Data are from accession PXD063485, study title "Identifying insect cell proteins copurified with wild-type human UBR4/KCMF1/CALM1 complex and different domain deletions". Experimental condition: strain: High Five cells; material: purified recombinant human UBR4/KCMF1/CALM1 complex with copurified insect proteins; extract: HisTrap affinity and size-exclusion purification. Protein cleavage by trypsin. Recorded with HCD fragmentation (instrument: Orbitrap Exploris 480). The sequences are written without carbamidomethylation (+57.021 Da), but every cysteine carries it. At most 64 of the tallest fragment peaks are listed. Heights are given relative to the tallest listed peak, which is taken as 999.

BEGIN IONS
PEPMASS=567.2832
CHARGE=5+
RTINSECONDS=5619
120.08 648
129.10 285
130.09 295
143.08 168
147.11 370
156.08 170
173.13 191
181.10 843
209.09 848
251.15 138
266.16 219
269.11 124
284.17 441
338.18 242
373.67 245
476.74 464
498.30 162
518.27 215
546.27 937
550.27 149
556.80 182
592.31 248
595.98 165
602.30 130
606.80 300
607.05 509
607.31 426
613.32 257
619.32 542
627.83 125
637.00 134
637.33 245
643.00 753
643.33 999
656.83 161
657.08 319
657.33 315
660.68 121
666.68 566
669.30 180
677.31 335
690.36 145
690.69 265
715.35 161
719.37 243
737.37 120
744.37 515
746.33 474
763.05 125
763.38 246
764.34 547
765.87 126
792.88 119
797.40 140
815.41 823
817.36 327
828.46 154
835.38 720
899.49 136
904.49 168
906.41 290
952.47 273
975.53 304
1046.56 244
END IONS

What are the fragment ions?
120.08 is imm(F); 129.10 is y(1)-H2O; 130.09 is y(1)-NH3; 143.08 is int AA; 147.11 is y(1); 181.10 is a(2); 209.09 is b(2); 251.15 is int LH; 266.16 is y(2)-H2O; 269.11 is int HM; 284.17 is y(2); 338.18 is int SLH; 373.67 is b(7)-H2O(2+); 476.74 is y(8)(2+); 498.30 is y(4); 518.27 is a(5); 546.27 is b(5); 550.27 is y(9)(2+); 613.32 is y(5); 619.32 is y(16)(3+); 643.00 is y(17)(3+); 643.33 is y(17)(3+) iso1; 657.33 is y(11)(2+); 666.68 is y(18)(3+); 677.31 is b(6); 690.36 is y(19)(3+); 690.69 is y(19)(3+) iso1; 719.37 is y(20)(3+); 744.37 is y(6); 746.33 is b(7)-H2O; 763.05 is y(21)(3+); 763.38 is y(21)(3+) iso1; 764.34 is b(7); 797.40 is y(7)-H2O; 815.41 is y(7); 817.36 is b(8)-H2O; 835.38 is b(8); 906.41 is b(9); 952.47 is y(8)

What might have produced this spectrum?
{"(-17.03)-QPSLHMSAAAASRDITLFHAMDTLHK": "near certain"}